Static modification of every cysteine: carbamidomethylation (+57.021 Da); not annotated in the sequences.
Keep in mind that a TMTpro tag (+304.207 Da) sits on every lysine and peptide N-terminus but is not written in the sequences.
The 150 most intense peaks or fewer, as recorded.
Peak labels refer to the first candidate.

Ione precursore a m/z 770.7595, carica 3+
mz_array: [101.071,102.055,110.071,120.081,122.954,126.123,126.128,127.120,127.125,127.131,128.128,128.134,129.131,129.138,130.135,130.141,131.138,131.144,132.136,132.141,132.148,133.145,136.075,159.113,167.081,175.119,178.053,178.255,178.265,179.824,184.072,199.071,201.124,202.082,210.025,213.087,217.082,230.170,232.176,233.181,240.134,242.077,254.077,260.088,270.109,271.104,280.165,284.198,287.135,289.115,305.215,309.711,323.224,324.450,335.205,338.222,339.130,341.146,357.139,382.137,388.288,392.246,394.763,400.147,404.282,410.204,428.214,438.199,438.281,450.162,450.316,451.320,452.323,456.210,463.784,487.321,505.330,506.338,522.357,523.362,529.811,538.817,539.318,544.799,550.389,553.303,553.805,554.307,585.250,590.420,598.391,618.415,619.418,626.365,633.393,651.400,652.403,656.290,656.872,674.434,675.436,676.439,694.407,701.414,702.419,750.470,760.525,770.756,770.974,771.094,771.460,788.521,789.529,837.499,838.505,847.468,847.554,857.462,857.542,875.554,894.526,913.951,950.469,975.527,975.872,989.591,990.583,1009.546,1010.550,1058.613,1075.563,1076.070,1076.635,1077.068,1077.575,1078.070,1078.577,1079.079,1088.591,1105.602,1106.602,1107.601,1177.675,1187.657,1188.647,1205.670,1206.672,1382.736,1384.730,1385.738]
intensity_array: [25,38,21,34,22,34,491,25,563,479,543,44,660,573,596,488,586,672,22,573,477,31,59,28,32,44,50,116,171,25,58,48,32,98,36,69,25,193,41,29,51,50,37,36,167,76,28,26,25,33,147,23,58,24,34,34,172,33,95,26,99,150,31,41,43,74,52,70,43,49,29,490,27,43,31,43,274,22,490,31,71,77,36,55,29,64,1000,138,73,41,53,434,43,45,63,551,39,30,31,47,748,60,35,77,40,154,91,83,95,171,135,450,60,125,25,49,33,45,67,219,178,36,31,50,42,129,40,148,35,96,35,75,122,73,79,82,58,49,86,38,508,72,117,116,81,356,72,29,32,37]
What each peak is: 451.320 y1 +K, 522.357 y2 +A, 651.400 y3 +E, 750.470 y4 +V, 837.499 y5 +S, 894.526 y6 +G, 392.246 b1 +S, 505.330 b2 +L, 618.415 b3 +L, 675.436 b4 +G, 788.521 b5 +L, 875.554 b6 +S, 989.591 b7 +N, 1076.635 b8 +S, 1205.670 b9 +E, 633.393 y3-H2O, 1088.591 y8-NH3, 544.799 y8-NH3 2+, 487.321 b2-H2O, 857.542 b6-H2O, 1058.613 b8-H2O, 1187.657 b9-H2O, 590.420 a3, 760.525 a5, 847.554 a6, 1177.675 a9, 184.072 int. SN-H2O, 199.071 int. SE-H2O, 201.124 int. LS, 202.082 int. SN, 217.082 int. SE, 271.104 int. SNS-H2O, 284.198 int. LLG, 289.115 int. SNS, 341.146 int. EPN, 102.055 imm E, 305.215 whole tag, 126.123 reporter, 126.128 reporter, 127.120 reporter, 127.125 reporter, 127.131 reporter, 128.128 reporter, 128.134 reporter, 129.131 reporter, 129.138 reporter, 130.135 reporter, 130.141 reporter, 131.138 reporter, 131.144 reporter, 132.136 reporter, 132.141 reporter, 132.148 reporter, 133.145 reporter, 452.323 y1 13C, 506.338 b2 13C, 523.362 y2 13C, 619.418 b3 13C, 652.403 y3 13C, 676.439 b4 13C, 789.529 b5 13C, 838.505 y5 13C, 1206.672 b9 13C
ID: SLLGLSNSEPNGSVEAK
Conf.: very likely
Modifications: only the fixed ones | Formula: C87[13C]14H170N22[15N]4O34 | Theoretical neutral mass: 2309.2724 Da | Backbone bonds with an ion: 15 of 16 | Organism: Mus musculus

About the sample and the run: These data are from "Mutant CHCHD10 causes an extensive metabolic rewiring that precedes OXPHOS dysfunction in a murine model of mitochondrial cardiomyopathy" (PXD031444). Organism of origin: Mus musculus. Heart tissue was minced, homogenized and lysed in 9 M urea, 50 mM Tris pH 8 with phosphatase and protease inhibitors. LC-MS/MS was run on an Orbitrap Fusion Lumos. Conditions of this sample: material: heart. Digestion of the proteins employed trypsin. Fragmentation was carried out by HCD, with Orbitrap Fusion Lumos as the instrument.